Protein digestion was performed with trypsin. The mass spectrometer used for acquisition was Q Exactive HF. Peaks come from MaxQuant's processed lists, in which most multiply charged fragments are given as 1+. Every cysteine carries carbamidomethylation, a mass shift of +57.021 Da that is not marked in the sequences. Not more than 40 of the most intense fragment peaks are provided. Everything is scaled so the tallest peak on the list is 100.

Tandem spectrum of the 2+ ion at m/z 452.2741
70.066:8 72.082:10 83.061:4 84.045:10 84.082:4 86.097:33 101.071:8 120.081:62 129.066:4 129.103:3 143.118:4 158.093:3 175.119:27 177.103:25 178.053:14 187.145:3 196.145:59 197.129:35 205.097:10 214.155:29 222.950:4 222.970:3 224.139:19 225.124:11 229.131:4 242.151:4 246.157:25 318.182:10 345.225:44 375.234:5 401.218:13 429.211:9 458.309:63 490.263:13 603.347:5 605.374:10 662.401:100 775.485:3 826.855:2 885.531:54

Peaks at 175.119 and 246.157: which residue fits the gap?
The match is alanine (A): gap 71.038, residue mass 71.037.

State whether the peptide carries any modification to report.
No.

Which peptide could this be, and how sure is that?
QLGFLVAR, very strong

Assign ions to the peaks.
72.082 is immonium V, 84.045 is immonium Q-NH3, 86.097 is immonium L/I, 101.071 is a(1), 120.081 is immonium F, 158.093 is y(1)-NH3, 175.119 is y(1), 177.103 is internal GF-CO, 205.097 is internal GF, 214.155 is a(2), 224.139 is b(2)-H2O, 225.124 is b(2)-NH3, 229.131 is y(2)-NH3, 242.151 is b(2), 246.157 is y(2), 318.182 is internal LGF, 345.225 is y(3), 429.211 is b(4)-NH3, 458.309 is y(4), 605.374 is y(5), 662.401 is y(6), 775.485 is y(7)

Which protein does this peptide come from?
26S proteasome regulatory subunit RPN1 (BJF96_g8535, A0AA44WAS4), residues 294 to 301; it is shared, with other genes numbering 1.